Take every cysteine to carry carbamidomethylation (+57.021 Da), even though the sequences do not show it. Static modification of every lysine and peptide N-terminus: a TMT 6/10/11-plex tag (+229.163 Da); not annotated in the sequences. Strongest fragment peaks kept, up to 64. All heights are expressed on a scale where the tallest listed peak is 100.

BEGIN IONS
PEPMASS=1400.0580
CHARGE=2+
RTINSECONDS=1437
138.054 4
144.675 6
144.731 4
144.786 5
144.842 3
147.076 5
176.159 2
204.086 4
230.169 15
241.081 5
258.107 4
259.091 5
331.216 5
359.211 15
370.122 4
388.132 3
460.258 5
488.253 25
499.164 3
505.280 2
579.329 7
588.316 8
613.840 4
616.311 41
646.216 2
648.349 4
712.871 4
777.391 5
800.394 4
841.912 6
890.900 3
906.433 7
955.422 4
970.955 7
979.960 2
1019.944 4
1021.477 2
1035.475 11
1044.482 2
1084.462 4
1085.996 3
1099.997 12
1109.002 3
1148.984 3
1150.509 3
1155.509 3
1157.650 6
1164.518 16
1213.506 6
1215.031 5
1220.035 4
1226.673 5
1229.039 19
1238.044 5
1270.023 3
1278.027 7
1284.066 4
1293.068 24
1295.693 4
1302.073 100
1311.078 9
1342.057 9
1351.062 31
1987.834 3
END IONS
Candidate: EEQPSKS[+79.9663]S[+79.9663]EEEEEEEEEQ
How sure: 99%
Other possibilities: n/a
Elemental formula: C101[13C]8H171N23[15N]2O56P2; Theoretical neutral mass: 2798.0986 Da; Precursor error: +1.0 ppm; Explained intensity: 39%; Bond coverage: 6 of 17; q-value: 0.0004; From protein: High mobility group protein HMG-I/HMG-Y (hmga1a, Q6NV11)
Matched peaks:
147.076 y1
359.211 b1
488.253 b2
616.311 b3
800.394 b5
1157.650 b6
258.107 y2-H2O
259.091 y2-NH3
388.132 y3-NH3
646.216 y5-NH3
1226.673 b7-H3PO4
890.900 b11-H3PO4 2+
955.422 b12-H3PO4 2+
1019.944 b13-H3PO4 2+
1084.462 b14-H3PO4 2+
1148.984 b15-H3PO4 2+
1213.506 b16-H3PO4 2+
1278.027 b17-H3PO4 2+
331.216 a1
460.258 a2
588.316 a3
1351.062 parent-H3PO4 2+
230.169 intact tag

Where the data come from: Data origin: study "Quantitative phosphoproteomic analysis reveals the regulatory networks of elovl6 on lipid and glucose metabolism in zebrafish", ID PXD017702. The sample under study is from Danio rerio. The protease here was trypsin. Acquired on Q Exactive Plus with HCD.